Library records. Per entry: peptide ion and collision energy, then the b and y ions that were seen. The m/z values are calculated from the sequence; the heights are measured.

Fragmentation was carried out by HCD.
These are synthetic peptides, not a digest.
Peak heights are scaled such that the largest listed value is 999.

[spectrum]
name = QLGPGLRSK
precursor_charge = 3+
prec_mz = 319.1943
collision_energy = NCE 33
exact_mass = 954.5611
Product m/z, height, label
147.1128, 91, y1+
234.1448, 43, y2+
280.6794, 99, y5++
329.2057, 422, y6++
357.7165, 153, y7++
390.2459, 104, y3+
405.2350, 46, b8++
503.3300, 125, y4+
560.3515, 999, y5+
657.4042, 52, y6+
714.4257, 63, y7+

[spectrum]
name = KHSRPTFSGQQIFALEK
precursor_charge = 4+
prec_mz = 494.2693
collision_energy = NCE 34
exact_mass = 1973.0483
Product m/z, height, label
147.1128, 380, y1+
177.1002, 396, b3++
266.1612, 65, b2+
276.1554, 260, y2+
304.1761, 35, y5++
354.2010, 25, b6++
376.1966, 91, b10+++
389.2395, 309, y3+
427.7352, 55, b7++
460.2766, 359, y4+
471.2512, 215, b8++
499.7620, 615, b9++
509.2943, 98, b4+
563.7913, 819, b10++
570.3054, 26, y15+++
607.3450, 999, y5+
627.8206, 569, b11++
634.3377, 47, y11++
684.3625, 117, b12++
684.8615, 71, y12++
720.4291, 217, y6+
793.4153, 28, b14++
848.4876, 62, y7+
854.4631, 30, b7+
1126.5752, 76, b10+

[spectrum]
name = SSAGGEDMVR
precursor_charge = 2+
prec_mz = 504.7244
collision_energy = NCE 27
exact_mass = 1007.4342
Product m/z, height, label
175.0713, 226, b2+
175.1190, 84, y1+
246.1084, 34, b3+
274.1874, 27, y2+
303.1299, 41, b4+
353.6631, 11, y6++
382.1738, 41, y7++
405.2278, 60, y3+
417.6924, 170, y8++
461.2084, 71, y9++
520.2548, 153, y4+
649.2974, 95, y5+
706.3188, 332, y6+
763.3403, 999, y7+
834.3774, 535, y8+
921.4095, 24, y9+

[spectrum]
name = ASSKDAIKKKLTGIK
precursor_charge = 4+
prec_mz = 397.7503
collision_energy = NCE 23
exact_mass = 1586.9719
Product m/z, height, label
147.1128, 66, y1+
159.0764, 97, b2+
209.6366, 16, y4++
245.1188, 4, b5++
260.1969, 9, y2+
266.1787, 12, y5++
305.8832, 21, y8+++
317.2183, 34, y3+
330.2262, 15, y6++
343.5779, 12, y9+++
353.2170, 36, b10+++
367.2569, 327, y10+++
374.2034, 9, b4+
390.9117, 80, b11+++
394.2737, 58, y7++
405.5992, 12, y11+++
418.2660, 78, y4+
424.5942, 38, b12+++
443.6014, 13, b13+++
448.2975, 64, y12+++
458.3211, 115, y8++
465.2744, 15, b9++
477.3082, 742, y13+++
481.2961, 159, b14+++
489.2303, 103, b5+
506.3189, 999, y14+++
514.8632, 18, y9++
529.3218, 24, b10++
531.3501, 35, y5+
550.3817, 27, y10++
560.2675, 32, b6+
585.8639, 12, b11++
607.8952, 94, y11++
659.4450, 21, y6+
664.8984, 7, b13++
671.9427, 20, y12++
673.3515, 9, b7+
787.5400, 9, y7+